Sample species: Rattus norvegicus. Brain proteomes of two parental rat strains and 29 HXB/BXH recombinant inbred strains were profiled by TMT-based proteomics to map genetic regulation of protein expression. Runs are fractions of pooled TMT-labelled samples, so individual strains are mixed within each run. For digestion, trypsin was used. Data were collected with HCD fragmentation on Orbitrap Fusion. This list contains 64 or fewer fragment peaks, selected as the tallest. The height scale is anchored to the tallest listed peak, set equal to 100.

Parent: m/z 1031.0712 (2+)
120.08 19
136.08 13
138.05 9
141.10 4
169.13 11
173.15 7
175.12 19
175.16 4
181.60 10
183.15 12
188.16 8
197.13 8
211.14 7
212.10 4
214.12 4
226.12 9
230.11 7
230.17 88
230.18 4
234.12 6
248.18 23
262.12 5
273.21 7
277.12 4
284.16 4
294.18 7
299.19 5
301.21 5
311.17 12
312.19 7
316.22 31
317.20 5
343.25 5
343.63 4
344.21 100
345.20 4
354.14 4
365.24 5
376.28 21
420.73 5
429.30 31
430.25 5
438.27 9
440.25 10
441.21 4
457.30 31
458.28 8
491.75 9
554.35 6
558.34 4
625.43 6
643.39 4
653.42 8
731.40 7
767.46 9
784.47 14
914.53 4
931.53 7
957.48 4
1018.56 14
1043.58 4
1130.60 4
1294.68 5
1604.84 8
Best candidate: (+229.16)-NLPVNFESFPLTQVAR (near certain, 99%)
Modifications: a TMT 6/10/11-plex tag on the N-terminus
Measured neutral mass: 2060.128 Da
Residues whose order the peaks leave open: P10-A15
Peaks accounted for: y1 +R (175.12) | y7 (784.47) | y8 +F (931.53) | y9 +S (1018.56) | y11 +FE (1294.68) | y14 +PVN (1604.84) | b1 +(+229.16)-N (344.21) | b2 +L (457.30) | b3 +P (554.35) | b4 +V (653.42) | b5 +N (767.46) | b6 +F (914.53) | b7 +E (1043.58) | b8 +S (1130.60) | a1 (316.22) | a2 (429.30) | a4 (625.43) | int. PV-CO (169.13) | int. LP-CO (183.15) | int. PV (197.13) | int. LP (211.14) | int. TQ-H2O (212.10) | int. VN (214.12) | int. TQ (230.11) | int. NF-CO (234.12) | int. NF (262.12) | int. FE (277.12) | int. PLT-H2O (294.18) | int. PVN (311.17) | int. PLT (312.19) | int. PLTQ (440.25) | immonium F (120.08) | cleaved tag (230.17)